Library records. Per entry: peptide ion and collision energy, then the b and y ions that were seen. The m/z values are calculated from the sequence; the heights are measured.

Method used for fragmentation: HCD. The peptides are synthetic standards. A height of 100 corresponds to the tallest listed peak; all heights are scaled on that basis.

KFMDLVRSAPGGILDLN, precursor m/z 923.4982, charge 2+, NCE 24
857.471 = 100 [b16++]
800.929 = 99 [b15++]
798.436 = 42 [y8]
1048.561 = 41 [b9]
743.416 = 30 [b14++]
686.874 = 15 [b13++]
522.238 = 10 [b4]
474.256 = 9 [y4]
734.391 = 6 [b6]
1372.741 = 6 [b13]
1324.758 = 6 [y13]
890.492 = 5 [b7]
1112.606 = 5 [y11]
246.145 = 4 [y2]
859.451 = 4 [y16++]
869.473 = 3 [y9]
133.061 = 3 [y1]
701.383 = 2 [y7]
276.171 = 2 [b2]

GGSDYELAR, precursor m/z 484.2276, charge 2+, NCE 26
651.346 = 100 [y5]
488.283 = 93 [y4]
359.240 = 52 [y3]
766.373 = 51 [y6]
246.156 = 28 [y2]
202.082 = 17 [b3]
853.405 = 16 [y7]
317.109 = 13 [b4]
175.119 = 13 [y1]
115.050 = 12 [b2]
326.177 = 11 [y5++]
427.206 = 7 [y7++]
480.173 = 6 [b5]
609.215 = 2 [b6]
722.299 = 1 [b7]
455.717 = 1 [y8++]
383.690 = 1 [y6++]

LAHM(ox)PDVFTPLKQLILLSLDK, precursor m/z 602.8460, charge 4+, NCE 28
690.945 = 100 [y12++]
688.424 = 69 [y6]
575.340 = 46 [y5]
804.434 = 42 [b14++]
741.469 = 40 [y13++]
462.256 = 35 [y4]
747.892 = 25 [b13++]
860.976 = 23 [b15++]
780.371 = 21 [b7]
514.747 = 18 [b9++]
341.155 = 17 [b6++]
815.003 = 16 [y14++]
460.966 = 13 [y12+++]
801.508 = 12 [y7]
681.302 = 10 [b6]
390.689 = 9 [b7++]
927.439 = 9 [b8]
464.223 = 8 [b8++]
917.518 = 8 [b16++]
864.537 = 7 [y15++]
1028.487 = 7 [b9]
683.863 = 7 [b12++]
469.223 = 6 [b4]
262.140 = 6 [y2]
344.716 = 6 [y6++]
585.876 = 6 [y10++]
536.625 = 5 [b14+++]
322.187 = 5 [b3]
1042.651 = 4 [y9]
914.592 = 4 [y8]
401.258 = 4 [y7++]
765.764 = 4 [y20+++]
147.113 = 4 [y1]
642.419 = 4 [y11++]
288.174 = 3 [y5++]
185.128 = 3 [b2]

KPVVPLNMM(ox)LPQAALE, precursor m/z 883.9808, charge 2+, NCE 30
424.292 = 100 [b4]
1139.632 = 87 [b10]
718.394 = 66 [b13++]
628.330 = 64 [y6]
753.912 = 47 [b14++]
261.145 = 45 [y2]
682.875 = 23 [b12++]
1026.547 = 19 [b9]
570.319 = 18 [b10++]
325.223 = 16 [b3]
148.060 = 14 [y1]
513.777 = 11 [b9++]
1364.743 = 9 [b12]
1506.817 = 8 [b14]
634.429 = 8 [b6]
226.155 = 8 [b2]
748.472 = 7 [b7]
618.846 = 7 [b11++]
403.219 = 7 [y4]
1435.780 = 7 [b13]
879.512 = 7 [b8]
741.414 = 7 [y7]
332.182 = 6 [y3]
1343.670 = 6 [y12]
810.454 = 5 [b15++]
531.277 = 3 [y5]
521.345 = 3 [b5]
440.260 = 1 [b8++]

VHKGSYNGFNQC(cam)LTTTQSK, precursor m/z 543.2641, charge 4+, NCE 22
665.346 = 100 [y6]
696.809 = 42 [b12++]
564.299 = 33 [y5]
616.794 = 31 [b11++]
411.532 = 28 [b11+++]
778.430 = 26 [y7]
536.253 = 23 [b14+++]
552.765 = 19 [b10++]
753.351 = 13 [b13++]
495.743 = 12 [b9++]
463.251 = 10 [y4]
333.177 = 10 [y6++]
938.461 = 9 [y8]
464.875 = 9 [b12+++]
237.135 = 6 [b2]
147.113 = 5 [y1]
646.304 = 5 [b17+++]
422.209 = 4 [b8++]
533.763 = 4 [y9++]
234.145 = 4 [y2]

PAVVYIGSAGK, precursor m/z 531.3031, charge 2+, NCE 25
169.097 = 100 [b2]
268.166 = 87 [b3]
695.372 = 78 [y7]
794.441 = 76 [y8]
893.509 = 71 [y9]
367.234 = 36 [b4]
532.309 = 30 [y6]
964.546 = 29 [y10]
419.225 = 27 [y5]
530.297 = 16 [b5]
643.381 = 7 [b6]
362.203 = 7 [y4]
204.134 = 5 [y2]
275.171 = 4 [y3]
147.113 = 3 [y1]
700.403 = 2 [b7]
447.258 = 2 [y9++]
858.472 = 1 [b9]
787.435 = 1 [b8]
915.493 = 1 [b10]
348.190 = 1 [y7++]
397.724 = 1 [y8++]
482.777 = 1 [y10++]

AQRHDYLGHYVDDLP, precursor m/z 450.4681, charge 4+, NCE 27
785.855 = 100 [b13++]
116.071 = 88 [y1]
524.239 = 79 [b13+++]
539.763 = 36 [b9++]
621.294 = 24 [b10++]
485.897 = 19 [b12+++]
728.342 = 12 [b12++]
414.532 = 10 [b10+++]
304.649 = 10 [b5++]
670.828 = 9 [b11++]
608.290 = 9 [b5]
941.459 = 6 [b8]
386.180 = 6 [b6++]
447.555 = 5 [b11+++]
471.233 = 5 [b8++]
884.437 = 4 [b7]
442.722 = 4 [b7++]

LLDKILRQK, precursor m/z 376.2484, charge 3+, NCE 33
147.113 = 100 [y1]
657.441 = 63 [y5]
544.357 = 56 [y4]
393.271 = 32 [y6++]
450.785 = 19 [y7++]
431.272 = 16 [y3]
227.175 = 10 [b2]
785.536 = 10 [y6]
900.562 = 9 [y7]
507.327 = 8 [y8++]
329.224 = 8 [y5++]

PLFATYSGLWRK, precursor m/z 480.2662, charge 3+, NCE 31
746.431 = 100 [y6]
614.827 = 94 [y10++]
659.399 = 74 [y5]
211.144 = 51 [b2]
489.293 = 50 [y3]
541.293 = 43 [y9++]
505.775 = 40 [y8++]
909.494 = 40 [y7]
1010.542 = 39 [y8]
671.369 = 34 [y11++]
373.719 = 28 [y6++]
1081.579 = 26 [y9]
530.297 = 23 [b5]
455.251 = 21 [y7++]
602.377 = 19 [y4]
358.213 = 17 [b3]
429.250 = 15 [b4]
330.203 = 14 [y5++]
303.214 = 9 [y2]
301.692 = 8 [y4++]
147.113 = 5 [y1]
693.361 = 4 [b6]
245.150 = 3 [y3++]
1228.647 = 2 [y10]
837.414 = 2 [b8]

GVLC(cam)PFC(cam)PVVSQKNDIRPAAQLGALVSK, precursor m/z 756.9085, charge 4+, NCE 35
234.145 = 100 [y2]
270.181 = 80 [b3]
157.097 = 59 [b2]
1096.131 = 57 [y21++]
662.409 = 48 [y13++]
147.113 = 46 [y1]
948.537 = 39 [y18++]
333.213 = 37 [y3]
998.071 = 24 [y19++]
446.297 = 18 [y4]
1323.811 = 17 [y13]
784.434 = 14 [y22+++]
574.356 = 14 [y6]
430.212 = 13 [b4]
1054.625 = 12 [y11]
1176.147 = 12 [y22++]
833.456 = 11 [y23+++]
776.944 = 11 [y15++]
731.090 = 11 [y21+++]
840.991 = 10 [y16++]
1552.881 = 7 [y15]
517.334 = 7 [y5]
1047.605 = 6 [y20++]
687.440 = 6 [y7]
1210.727 = 6 [y12]
1030.485 = 5 [b9]

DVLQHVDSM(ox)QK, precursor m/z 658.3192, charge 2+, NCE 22
551.271 = 100 [y9++]
860.393 = 73 [y7]
509.239 = 51 [y4]
600.806 = 45 [y10++]
624.266 = 44 [y5]
807.400 = 41 [b7]
723.334 = 40 [y6]
494.729 = 40 [y8++]
215.103 = 38 [b2]
692.373 = 38 [b6]
593.304 = 34 [b5]
328.187 = 31 [b3]
456.245 = 18 [b4]
988.452 = 18 [y8]
430.700 = 16 [y7++]
1169.526 = 11 [b10]
147.113 = 11 [y1]
275.171 = 9 [y2]
1101.536 = 7 [y9]
894.432 = 5 [b8]
422.207 = 4 [y3]
585.266 = 3 [b10++]
521.237 = 3 [b9++]

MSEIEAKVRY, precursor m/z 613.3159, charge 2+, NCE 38
765.425 = 100 [y6]
636.383 = 68 [y5]
878.509 = 49 [y7]
1094.584 = 39 [y9]
1007.552 = 26 [y8]
182.081 = 23 [y1]
565.346 = 21 [y4]
348.122 = 19 [b3]
219.080 = 18 [b2]
437.251 = 13 [y3]
338.182 = 10 [y2]
439.758 = 5 [y7++]

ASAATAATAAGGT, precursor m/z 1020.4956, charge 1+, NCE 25
787.394 = 100 [b10]
716.357 = 79 [b9]
844.416 = 45 [b11]
645.320 = 38 [b8]
901.437 = 36 [b12]
544.273 = 34 [b7]
473.235 = 21 [b6]
548.267 = 20 [y7]
477.230 = 18 [y6]
619.305 = 12 [y8]
720.352 = 9 [y9]
402.198 = 8 [b5]
301.151 = 4 [b4]
791.389 = 4 [y10]
376.183 = 2 [y5]
862.427 = 2 [y11]

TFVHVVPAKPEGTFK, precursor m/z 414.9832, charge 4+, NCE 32
678.346 = 100 [y6]
487.769 = 64 [y9++]
339.676 = 35 [y6++]
485.251 = 32 [b4]
437.247 = 20 [y12+++]
147.113 = 20 [y1]
584.319 = 17 [b5]
452.250 = 17 [y4]
974.531 = 15 [y9]
581.293 = 15 [y5]
877.478 = 13 [y8]
806.441 = 13 [y7]
537.303 = 10 [y10++]
403.724 = 9 [y7++]
294.181 = 9 [y2]
249.123 = 9 [b2]
325.515 = 6 [y9+++]
655.367 = 5 [y12++]
243.129 = 4 [b4++]
395.229 = 4 [y3]
439.243 = 4 [y8++]
1073.599 = 4 [y10]
470.270 = 4 [y13+++]
683.388 = 4 [b6]
519.293 = 3 [y14+++]
292.663 = 2 [b5++]
586.837 = 2 [y11++]
348.192 = 1 [b3]
780.440 = 1 [b7]
293.164 = 1 [y8+++]